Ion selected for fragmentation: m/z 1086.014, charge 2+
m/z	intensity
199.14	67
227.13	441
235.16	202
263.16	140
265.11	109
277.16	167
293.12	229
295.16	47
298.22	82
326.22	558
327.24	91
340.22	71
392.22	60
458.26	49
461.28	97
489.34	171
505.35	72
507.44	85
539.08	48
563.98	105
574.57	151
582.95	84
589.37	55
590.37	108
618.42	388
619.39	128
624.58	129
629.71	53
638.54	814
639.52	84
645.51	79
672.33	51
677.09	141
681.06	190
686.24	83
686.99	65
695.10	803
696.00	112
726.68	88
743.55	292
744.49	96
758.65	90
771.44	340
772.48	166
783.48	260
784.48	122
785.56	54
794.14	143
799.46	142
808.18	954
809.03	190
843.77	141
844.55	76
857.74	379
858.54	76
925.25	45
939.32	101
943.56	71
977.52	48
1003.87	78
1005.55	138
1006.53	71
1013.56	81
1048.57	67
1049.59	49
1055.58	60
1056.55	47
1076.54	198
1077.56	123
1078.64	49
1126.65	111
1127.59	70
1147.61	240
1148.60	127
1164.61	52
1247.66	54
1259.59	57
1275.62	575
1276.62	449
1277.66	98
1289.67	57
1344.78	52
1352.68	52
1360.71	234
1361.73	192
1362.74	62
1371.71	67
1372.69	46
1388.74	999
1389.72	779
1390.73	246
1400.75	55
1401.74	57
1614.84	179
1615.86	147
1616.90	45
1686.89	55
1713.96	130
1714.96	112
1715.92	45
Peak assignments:
295.16,y2
458.26,y3
686.24,y5
783.48,y6
1400.75,y12
263.16,b2
505.35,b5
771.44,b7
1005.55,b9
1076.54,b10
1147.61,b11
574.57,b11(2+)
1275.62,b12
638.54,b12(2+)
1388.74,b13
695.10,b13(2+)
1614.84,b15
808.18,b15(2+)
1713.96,b16
857.74,b16(2+)
277.16,y2-18
1371.71,b13-17
235.16,a2
977.52,a9
1048.57,a10
1247.66,a12
1360.71,a13
743.55,b14(2+) or a7
772.48,b7 isotope
784.48,y6 isotope
1077.56,b10 isotope
1276.62,b12 isotope
1372.69,b13-17 isotope
1389.72,b13 isotope
1401.74,y12 isotope
1615.86,b15 isotope
1714.96,b16 isotope
Top hit: VYAGNEHPHAAQLPEVYEF
Estimated probability: 0.99
Modified residues: none
Chemical formula: C100H139N25O30
Monoisotopic mass: 2170.0120 Da
Matched intensity: 58%

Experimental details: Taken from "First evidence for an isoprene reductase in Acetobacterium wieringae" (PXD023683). Recorded for this sample: organism: enrichment culture (Acetobacterium wieringae and Comamonas sp.); material: cells; medium: H2/bicarbonate minimal medium; treatment: no isoprene; time: 10 days. The proteins underwent trypsin digestion. Data were collected with HCD fragmentation on Orbitrap Fusion Lumos. Low-resolution MS/MS; allow 0.5 m/z on fragment masses.